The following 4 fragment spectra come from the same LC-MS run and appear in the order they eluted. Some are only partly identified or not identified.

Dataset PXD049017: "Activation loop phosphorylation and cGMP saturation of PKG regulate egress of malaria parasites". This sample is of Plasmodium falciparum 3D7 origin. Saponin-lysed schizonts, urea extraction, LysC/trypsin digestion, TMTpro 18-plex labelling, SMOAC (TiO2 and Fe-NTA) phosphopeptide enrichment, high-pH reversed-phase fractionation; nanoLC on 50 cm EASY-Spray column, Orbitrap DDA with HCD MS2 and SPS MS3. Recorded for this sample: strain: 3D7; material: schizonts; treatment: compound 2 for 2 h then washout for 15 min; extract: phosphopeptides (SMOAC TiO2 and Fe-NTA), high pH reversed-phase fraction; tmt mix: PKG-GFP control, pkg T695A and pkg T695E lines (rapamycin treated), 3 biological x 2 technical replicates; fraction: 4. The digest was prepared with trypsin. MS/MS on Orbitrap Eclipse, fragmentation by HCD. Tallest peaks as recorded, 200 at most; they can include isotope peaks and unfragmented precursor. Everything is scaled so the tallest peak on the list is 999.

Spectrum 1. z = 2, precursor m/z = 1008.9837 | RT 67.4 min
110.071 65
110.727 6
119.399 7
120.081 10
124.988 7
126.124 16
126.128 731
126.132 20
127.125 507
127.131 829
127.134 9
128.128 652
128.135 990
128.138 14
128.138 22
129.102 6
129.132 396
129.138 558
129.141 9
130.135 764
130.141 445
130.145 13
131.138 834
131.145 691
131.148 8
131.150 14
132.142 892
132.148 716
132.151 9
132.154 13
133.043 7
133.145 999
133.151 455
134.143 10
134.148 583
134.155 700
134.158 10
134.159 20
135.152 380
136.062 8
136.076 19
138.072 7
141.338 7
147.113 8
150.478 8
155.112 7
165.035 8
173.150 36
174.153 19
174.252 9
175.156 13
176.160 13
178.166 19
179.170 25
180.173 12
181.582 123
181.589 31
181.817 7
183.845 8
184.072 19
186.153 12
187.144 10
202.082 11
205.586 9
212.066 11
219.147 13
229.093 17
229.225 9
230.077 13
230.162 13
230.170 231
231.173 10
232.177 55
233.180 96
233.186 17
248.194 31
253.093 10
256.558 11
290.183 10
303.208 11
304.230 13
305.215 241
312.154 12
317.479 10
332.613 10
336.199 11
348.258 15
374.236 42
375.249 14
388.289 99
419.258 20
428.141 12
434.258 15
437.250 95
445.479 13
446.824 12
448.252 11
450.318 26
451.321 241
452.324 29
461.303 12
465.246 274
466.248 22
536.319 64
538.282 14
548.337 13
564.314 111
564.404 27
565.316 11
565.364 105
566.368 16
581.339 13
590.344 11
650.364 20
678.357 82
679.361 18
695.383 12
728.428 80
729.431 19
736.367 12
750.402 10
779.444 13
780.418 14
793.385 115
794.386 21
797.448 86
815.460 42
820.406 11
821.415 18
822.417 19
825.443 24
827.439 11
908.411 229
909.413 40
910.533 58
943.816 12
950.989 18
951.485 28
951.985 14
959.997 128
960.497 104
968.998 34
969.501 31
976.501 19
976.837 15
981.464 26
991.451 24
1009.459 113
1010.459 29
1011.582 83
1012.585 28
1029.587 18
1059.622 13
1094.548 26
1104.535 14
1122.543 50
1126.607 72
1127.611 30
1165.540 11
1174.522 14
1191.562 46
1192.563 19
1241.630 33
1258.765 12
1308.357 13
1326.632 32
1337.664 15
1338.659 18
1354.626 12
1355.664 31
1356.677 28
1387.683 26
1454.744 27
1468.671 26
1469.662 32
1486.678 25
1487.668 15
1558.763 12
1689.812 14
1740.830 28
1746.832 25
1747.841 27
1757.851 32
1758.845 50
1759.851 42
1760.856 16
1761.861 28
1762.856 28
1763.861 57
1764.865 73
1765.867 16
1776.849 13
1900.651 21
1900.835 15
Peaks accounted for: 451.321: y1 +K[+304.2071], 565.364: y2 +N, 728.428: y3 +Y, 465.246: b1 +[+304.2071]-C[+57.0215], 564.314: b2 +V, 678.357: b3 +N, 793.385: b4 +D, 908.411: b5 +D, 1122.543: b7 +TI, 548.337: y2-17, 797.448: y4-98, 910.533: y5-98, 1011.582: y6-98, 1126.607: y7-98, 1241.630: y8-98, 1454.744: y10-98, 991.451: b6-18, 1104.535: b7-18, 1191.562: b8-98, 1354.626: b9-98, 1468.671: b10-98, 437.250: a1, 536.319: a2, 650.364: a3, 1094.548: a7, 959.997: precursor-98^2+, 202.082: internal ND-28, 230.077: internal ND, 133.043: imm. C(cam), 136.076: imm. Y, 305.215: intact tag, 126.124: tag reporter, 126.128: tag reporter, 126.132: tag reporter, 127.125: tag reporter, 127.131: tag reporter, 127.134: tag reporter, 128.128: tag reporter, 128.135: tag reporter, 128.138: tag reporter, 128.138: tag reporter, 129.132: tag reporter, 129.138: tag reporter, 129.141: tag reporter, 130.135: tag reporter, 130.141: tag reporter, 130.145: tag reporter, 131.138: tag reporter, 131.145: tag reporter, 131.148: tag reporter, 131.150: tag reporter, 132.142: tag reporter, 132.148: tag reporter, 132.151: tag reporter, 132.154: tag reporter, 133.145: tag reporter, 133.151: tag reporter, 134.143: tag reporter, 134.148: tag reporter, 134.155: tag reporter, 134.158: tag reporter, 134.159: tag reporter, 135.152: tag reporter, 452.324: y1 isotope, 466.248: b1 isotope, 565.316: b2 isotope, 566.368: y2 isotope, 679.361: b3 isotope, 729.431: y3 isotope, 794.386: b4 isotope, 909.413: b5 isotope, 960.497: precursor-98^2+ isotope, 1012.585: y6-98 isotope, 1127.611: y7-98 isotope, 1192.563: b8-98 isotope, 1469.662: b10-98 isotope
Candidate sequences: {"[+304.2071]-C[+57.0215]VNDDTIS[+79.9663]YNK[+304.2071]": 0.90, "[+304.2071]-C[+57.0215]VNDDT[+79.9663]ISYNK[+304.2071]": 0.05}
Positional isomers that this scan does not fully resolve.
Intensity explained: 85%
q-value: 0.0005
Measured neutral mass: 2015.953 Da
Order not fixed by the main ion series: T6-I7

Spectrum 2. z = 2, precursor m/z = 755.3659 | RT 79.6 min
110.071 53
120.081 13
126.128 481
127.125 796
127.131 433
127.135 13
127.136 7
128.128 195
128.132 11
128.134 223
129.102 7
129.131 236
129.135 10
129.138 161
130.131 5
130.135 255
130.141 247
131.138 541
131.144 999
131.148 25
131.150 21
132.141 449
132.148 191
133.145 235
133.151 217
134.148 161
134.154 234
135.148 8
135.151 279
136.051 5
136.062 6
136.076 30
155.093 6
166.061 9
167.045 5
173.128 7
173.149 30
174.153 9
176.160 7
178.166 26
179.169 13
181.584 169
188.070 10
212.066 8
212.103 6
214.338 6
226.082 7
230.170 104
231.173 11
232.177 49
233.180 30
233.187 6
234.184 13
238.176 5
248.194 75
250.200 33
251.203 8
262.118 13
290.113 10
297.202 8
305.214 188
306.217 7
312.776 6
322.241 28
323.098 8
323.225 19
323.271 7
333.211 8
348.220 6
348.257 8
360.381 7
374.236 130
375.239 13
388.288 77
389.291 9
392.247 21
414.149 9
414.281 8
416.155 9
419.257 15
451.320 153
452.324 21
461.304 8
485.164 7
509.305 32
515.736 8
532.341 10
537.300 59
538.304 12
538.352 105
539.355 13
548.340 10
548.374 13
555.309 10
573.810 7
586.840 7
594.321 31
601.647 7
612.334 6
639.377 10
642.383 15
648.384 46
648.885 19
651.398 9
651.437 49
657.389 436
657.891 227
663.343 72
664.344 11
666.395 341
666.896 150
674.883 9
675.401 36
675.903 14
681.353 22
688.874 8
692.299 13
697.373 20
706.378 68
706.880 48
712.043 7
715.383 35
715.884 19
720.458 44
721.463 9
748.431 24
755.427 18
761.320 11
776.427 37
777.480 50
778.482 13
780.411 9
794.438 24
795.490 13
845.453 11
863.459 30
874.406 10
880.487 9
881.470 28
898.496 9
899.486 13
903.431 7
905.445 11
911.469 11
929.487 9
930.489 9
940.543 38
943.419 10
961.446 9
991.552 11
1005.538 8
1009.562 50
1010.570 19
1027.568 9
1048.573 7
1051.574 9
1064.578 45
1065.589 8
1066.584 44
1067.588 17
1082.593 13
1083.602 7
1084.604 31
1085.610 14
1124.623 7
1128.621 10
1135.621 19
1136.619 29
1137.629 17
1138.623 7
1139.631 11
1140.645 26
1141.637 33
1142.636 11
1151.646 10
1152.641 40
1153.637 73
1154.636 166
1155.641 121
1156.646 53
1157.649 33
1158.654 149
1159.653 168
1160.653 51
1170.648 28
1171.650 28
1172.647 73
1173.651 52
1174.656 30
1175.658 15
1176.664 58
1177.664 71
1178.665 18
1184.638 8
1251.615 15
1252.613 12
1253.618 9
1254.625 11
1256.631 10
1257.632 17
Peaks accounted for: 451.320: y1 +K[+304.2071], 538.352: y2 +S, 651.437: y3 +L, 692.299: b3 +[+304.2071]-S[+79.9663]YG, 720.458: y4-98, 777.480: y5-98, 940.543: y6-98, 537.300: b2-98, 594.321: b3-98, 761.320: b4-98, 874.406: b5-98, 961.446: b6-98, 706.378: precursor-98^2+, 136.076: imm. Y, 305.214: intact tag, 126.128: tag reporter, 127.125: tag reporter, 127.131: tag reporter, 127.135: tag reporter, 127.136: tag reporter, 128.128: tag reporter, 128.132: tag reporter, 128.134: tag reporter, 129.131: tag reporter, 129.135: tag reporter, 129.138: tag reporter, 130.131: tag reporter, 130.135: tag reporter, 130.141: tag reporter, 131.138: tag reporter, 131.144: tag reporter, 131.148: tag reporter, 131.150: tag reporter, 132.141: tag reporter, 132.148: tag reporter, 133.145: tag reporter, 133.151: tag reporter, 134.148: tag reporter, 134.154: tag reporter, 135.148: tag reporter, 135.151: tag reporter, 306.217: intact tag isotope, 452.324: y1 isotope, 538.304: b2-98 isotope, 539.355: y2 isotope, 706.880: precursor-98^2+ isotope, 721.463: y4-98 isotope, 778.482: y5-98 isotope
Candidate sequences: {"[+304.2071]-S[+79.9663]YGS[+79.9663]LSK[+304.2071]": 0.98}
Intensity explained: 60%
Measured neutral mass: 1508.717 Da
Order not fixed by the main ion series: S1-G3

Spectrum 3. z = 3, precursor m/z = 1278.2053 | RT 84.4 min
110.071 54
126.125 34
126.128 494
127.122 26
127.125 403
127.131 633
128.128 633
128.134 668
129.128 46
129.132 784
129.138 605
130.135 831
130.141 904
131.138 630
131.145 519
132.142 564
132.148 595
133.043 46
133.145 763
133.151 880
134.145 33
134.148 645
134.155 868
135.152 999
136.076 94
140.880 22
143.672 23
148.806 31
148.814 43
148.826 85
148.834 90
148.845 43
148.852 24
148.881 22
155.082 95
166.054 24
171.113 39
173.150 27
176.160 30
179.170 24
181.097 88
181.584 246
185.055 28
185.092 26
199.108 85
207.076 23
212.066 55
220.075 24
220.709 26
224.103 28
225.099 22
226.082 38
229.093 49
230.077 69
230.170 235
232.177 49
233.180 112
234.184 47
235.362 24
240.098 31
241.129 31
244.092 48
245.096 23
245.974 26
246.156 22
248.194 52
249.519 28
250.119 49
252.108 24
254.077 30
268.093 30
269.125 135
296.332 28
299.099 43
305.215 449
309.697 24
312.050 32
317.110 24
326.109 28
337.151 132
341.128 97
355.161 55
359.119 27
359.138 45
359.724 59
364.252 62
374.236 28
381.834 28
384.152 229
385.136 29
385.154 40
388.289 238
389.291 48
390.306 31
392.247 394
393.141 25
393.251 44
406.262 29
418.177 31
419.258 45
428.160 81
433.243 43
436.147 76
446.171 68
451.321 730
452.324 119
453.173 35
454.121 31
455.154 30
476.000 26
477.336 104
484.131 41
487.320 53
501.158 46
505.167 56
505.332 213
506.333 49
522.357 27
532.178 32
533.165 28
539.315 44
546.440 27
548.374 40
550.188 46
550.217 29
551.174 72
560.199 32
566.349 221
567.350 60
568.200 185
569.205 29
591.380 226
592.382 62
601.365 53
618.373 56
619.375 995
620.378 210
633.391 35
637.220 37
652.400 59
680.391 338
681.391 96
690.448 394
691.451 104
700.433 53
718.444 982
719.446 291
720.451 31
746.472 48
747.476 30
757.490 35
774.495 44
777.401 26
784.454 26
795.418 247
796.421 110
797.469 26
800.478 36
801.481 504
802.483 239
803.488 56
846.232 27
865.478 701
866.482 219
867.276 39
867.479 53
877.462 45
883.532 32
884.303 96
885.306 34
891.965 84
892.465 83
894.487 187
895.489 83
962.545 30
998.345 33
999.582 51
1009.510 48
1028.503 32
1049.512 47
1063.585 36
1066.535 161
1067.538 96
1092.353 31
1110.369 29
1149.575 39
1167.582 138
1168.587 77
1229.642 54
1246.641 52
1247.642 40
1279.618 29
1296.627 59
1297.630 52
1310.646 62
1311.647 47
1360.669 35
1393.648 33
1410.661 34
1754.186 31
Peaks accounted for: 451.321: y1 +K[+304.2071], 566.349: y2 +D, 680.391: y3 +N, 795.418: y4 +D, 894.487: y5 +V, 1009.510: y6 +D, 1066.535: y7 +G, 1167.582: y8 +T, 1296.627: y9 +E, 1410.661: y10 +N, 392.247: b1 +[+304.2071]-S, 505.332: b2 +L, 619.375: b3 +N, 718.444: b4 +V, 865.478: b5 +M[+15.9949], 1063.585: b7 +PT, 1310.646: b9 +C[+57.0215]S, 777.401: y4-18, 877.462: y5-17, 1049.512: y7-17, 1149.575: y8-18, 1393.648: y10-17, 487.320: b2-18, 601.365: b3-18, 700.433: b4-18, 801.481: b5-64, 999.582: b7-64, 1246.641: b9-64, 364.252: a1, 477.336: a2, 591.380: a3, 690.448: a4, 155.082: internal PG, 171.113: internal PT-28, 181.097: internal PT-18, 199.108: internal PT, 226.082: internal NE-18, 230.077: internal ND, 244.092: internal NE, 245.096: internal M[+15.9949]P, 269.125: internal PGN, 299.099: internal DSN-18, 317.110: internal DSN, 341.128: internal PTC[+57.0215]-18, 359.119: internal DNE, 359.138: internal PTC[+57.0215], 384.152: internal PGND, 446.171: internal PTC[+57.0215]S, 133.043: imm. C(cam), 305.215: intact tag, 126.125: tag reporter, 126.128: tag reporter, 127.122: tag reporter, 127.125: tag reporter, 127.131: tag reporter, 128.128: tag reporter, 128.134: tag reporter, 129.128: tag reporter, 129.132: tag reporter, 129.138: tag reporter, 130.135: tag reporter, 130.141: tag reporter, 131.138: tag reporter, 131.145: tag reporter, 132.142: tag reporter, 132.148: tag reporter, 133.145: tag reporter, 133.151: tag reporter, 134.145: tag reporter, 134.148: tag reporter, 134.155: tag reporter, 135.152: tag reporter, 385.154: internal PGND isotope, 393.251: b1 isotope, 452.324: y1 isotope, 506.333: b2 isotope, 567.350: y2 isotope, 592.382: a3 isotope, 620.378: b3 isotope, 681.391: y3 isotope, 691.451: a4 isotope, 719.446: b4 isotope, 720.451: b4 2nd isotope, 796.421: y4 isotope, 802.483: b5-64 isotope, 803.488: b5-64 2nd isotope, 866.482: b5 isotope, 867.479: b5 2nd isotope, 895.489: y5 isotope, 1067.538: y7 isotope, 1168.587: y8 isotope, 1247.642: b9-64 isotope, 1297.630: y9 isotope, 1311.647: b9 isotope
Candidate sequences: {"[+304.2071]-SLNVM[+15.9949]PTC[+57.0215]SMPGNDS[+79.9663]DSNDNETGDVDNDK[+304.2071]": 0.45, "[+304.2071]-SLNVM[+15.9949]PTC[+57.0215]SMPGNDSDS[+79.9663]NDNETGDVDNDK[+304.2071]": 0.45, "[+304.2071]-SLNVM[+15.9949]PTC[+57.0215]S[+79.9663]MPGNDSDSNDNETGDVDNDK[+304.2071]": 0.05}
Positional isomers that this scan does not fully resolve.
Measured neutral mass: 3831.594 Da

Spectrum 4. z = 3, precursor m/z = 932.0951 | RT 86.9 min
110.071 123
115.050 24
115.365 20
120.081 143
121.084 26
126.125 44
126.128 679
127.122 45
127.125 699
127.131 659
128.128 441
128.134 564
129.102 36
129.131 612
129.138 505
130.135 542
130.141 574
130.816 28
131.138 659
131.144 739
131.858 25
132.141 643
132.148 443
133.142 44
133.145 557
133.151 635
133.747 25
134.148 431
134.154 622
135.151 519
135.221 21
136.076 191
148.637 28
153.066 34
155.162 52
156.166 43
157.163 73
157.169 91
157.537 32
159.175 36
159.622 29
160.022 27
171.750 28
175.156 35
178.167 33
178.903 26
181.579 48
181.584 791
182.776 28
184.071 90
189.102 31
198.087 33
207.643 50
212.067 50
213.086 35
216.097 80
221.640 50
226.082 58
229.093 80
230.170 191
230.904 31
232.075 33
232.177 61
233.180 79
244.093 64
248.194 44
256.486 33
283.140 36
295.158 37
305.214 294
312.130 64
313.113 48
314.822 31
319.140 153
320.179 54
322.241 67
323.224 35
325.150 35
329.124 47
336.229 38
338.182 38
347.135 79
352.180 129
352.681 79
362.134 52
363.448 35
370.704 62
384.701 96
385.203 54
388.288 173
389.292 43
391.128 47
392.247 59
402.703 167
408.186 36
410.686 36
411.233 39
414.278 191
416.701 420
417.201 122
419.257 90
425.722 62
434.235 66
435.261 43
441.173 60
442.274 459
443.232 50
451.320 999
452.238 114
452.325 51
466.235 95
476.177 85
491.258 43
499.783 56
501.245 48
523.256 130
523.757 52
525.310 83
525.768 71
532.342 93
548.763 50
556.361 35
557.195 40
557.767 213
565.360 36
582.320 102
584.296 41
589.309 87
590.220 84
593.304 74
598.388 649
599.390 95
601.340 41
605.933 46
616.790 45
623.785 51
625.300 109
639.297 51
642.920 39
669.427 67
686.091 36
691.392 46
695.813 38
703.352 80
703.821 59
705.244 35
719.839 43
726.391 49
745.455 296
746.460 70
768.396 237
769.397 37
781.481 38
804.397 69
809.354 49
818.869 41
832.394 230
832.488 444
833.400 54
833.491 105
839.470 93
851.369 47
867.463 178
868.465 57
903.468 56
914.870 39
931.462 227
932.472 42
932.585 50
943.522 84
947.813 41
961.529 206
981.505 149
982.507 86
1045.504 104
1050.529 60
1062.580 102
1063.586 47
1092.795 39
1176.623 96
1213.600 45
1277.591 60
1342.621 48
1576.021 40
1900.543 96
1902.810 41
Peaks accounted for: 451.320: y1 +K[+304.2071], 598.388: y2 +F, 745.455: y3 +F, 832.488: y4 +S, 961.529: y5 +E, 1062.580: y6 +T, 1176.623: y7 +N, 442.274: b1 +[+304.2071]-H, 221.640: b1^2+, 589.309: b2 +M[+15.9949], 295.158: b2^2+, 703.352: b3 +N, 352.180: b3^2+, 832.394: b4 +E, 416.701: b4^2+, 466.235: b5^2+ +V, 1045.504: b6 +N, 523.256: b6^2+, 943.522: y5-18, 525.310: b2-64, 768.396: b4-64, 408.186: b4-17^2+, 867.463: b5-64, 981.505: b6-64, 557.767: b7-98^2+, 1277.591: b8-98, 639.297: b8-98^2+, 703.821: b9-98^2+, 414.278: a1, 804.397: a4, 198.087: internal NT-18, 216.097: internal NT, 226.082: internal NE-18, 229.093: internal NN, 244.093: internal NE, 391.128: internal M[+15.9949]NE, 110.071: imm. H, 120.081: imm. F, 136.076: imm. Y, 305.214: intact tag, 126.125: tag reporter, 126.128: tag reporter, 127.122: tag reporter, 127.125: tag reporter, 127.131: tag reporter, 128.128: tag reporter, 128.134: tag reporter, 129.131: tag reporter, 129.138: tag reporter, 130.135: tag reporter, 130.141: tag reporter, 131.138: tag reporter, 131.144: tag reporter, 132.141: tag reporter, 132.148: tag reporter, 133.142: tag reporter, 133.145: tag reporter, 133.151: tag reporter, 134.148: tag reporter, 134.154: tag reporter, 135.151: tag reporter, 121.084: imm. F isotope, 352.681: b3^2+ isotope, 417.201: b4^2+ isotope, 452.325: y1 isotope, 523.757: b6^2+ isotope, 599.390: y2 isotope, 746.460: y3 isotope, 769.397: b4-64 isotope, 833.400: b4 isotope, 833.491: y4 isotope, 868.465: b5-64 isotope, 982.507: b6-64 isotope, 1063.586: y6 isotope
Candidate sequences: {"[+304.2071]-HM[+15.9949]NEVNS[+79.9663]YENNTESFFK[+304.2071]": 0.99}
Intensity explained: 73%
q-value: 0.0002
Measured neutral mass: 2793.263 Da
Order not fixed by the main ion series: S7-N10